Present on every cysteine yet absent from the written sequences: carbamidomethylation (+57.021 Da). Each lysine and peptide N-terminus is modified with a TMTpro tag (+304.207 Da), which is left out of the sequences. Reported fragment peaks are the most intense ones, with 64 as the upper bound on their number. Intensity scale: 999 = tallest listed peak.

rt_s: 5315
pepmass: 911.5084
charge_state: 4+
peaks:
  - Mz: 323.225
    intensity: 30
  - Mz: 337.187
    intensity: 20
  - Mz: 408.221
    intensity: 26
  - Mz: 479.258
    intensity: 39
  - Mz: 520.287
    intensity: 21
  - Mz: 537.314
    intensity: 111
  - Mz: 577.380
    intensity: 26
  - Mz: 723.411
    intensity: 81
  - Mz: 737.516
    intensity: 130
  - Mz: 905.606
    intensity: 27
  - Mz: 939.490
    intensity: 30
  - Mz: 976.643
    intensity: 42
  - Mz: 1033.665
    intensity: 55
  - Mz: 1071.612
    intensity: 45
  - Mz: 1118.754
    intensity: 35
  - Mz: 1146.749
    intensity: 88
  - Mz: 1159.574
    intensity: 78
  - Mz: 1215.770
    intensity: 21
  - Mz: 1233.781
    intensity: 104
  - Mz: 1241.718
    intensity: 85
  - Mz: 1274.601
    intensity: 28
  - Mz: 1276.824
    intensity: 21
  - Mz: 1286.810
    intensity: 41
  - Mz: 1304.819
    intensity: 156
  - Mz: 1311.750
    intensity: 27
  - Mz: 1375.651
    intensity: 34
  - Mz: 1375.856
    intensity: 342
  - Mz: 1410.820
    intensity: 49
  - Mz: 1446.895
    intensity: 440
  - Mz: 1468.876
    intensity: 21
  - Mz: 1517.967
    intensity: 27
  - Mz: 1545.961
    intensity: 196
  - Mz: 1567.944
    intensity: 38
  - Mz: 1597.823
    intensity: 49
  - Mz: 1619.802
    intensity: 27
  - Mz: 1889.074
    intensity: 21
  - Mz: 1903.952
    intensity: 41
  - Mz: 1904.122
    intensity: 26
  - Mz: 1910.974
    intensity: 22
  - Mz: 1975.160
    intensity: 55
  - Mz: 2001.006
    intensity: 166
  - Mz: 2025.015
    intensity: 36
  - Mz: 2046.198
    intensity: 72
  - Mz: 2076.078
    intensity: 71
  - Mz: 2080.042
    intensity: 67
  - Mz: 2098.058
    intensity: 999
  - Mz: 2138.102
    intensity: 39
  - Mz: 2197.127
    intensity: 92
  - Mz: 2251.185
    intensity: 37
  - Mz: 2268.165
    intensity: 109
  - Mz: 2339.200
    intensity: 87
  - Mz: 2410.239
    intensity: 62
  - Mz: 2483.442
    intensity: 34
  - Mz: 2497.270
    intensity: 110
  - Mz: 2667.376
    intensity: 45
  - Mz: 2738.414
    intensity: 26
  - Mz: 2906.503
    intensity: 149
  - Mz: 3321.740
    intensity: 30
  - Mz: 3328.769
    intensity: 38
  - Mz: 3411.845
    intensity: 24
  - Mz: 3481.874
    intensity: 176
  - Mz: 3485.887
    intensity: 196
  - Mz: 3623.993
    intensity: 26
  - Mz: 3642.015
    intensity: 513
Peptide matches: no peptide assigned
Neutral mass: 3642.004 Da

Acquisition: Organism of origin: Rattus norvegicus. Recorded for this sample: material: hippocampus; time: aged (70 weeks old at start); tmt mix: ethanol gavage and water gavage rats; fraction: 13. Protease used: trypsin. Mass spectrometer: Q Exactive HF.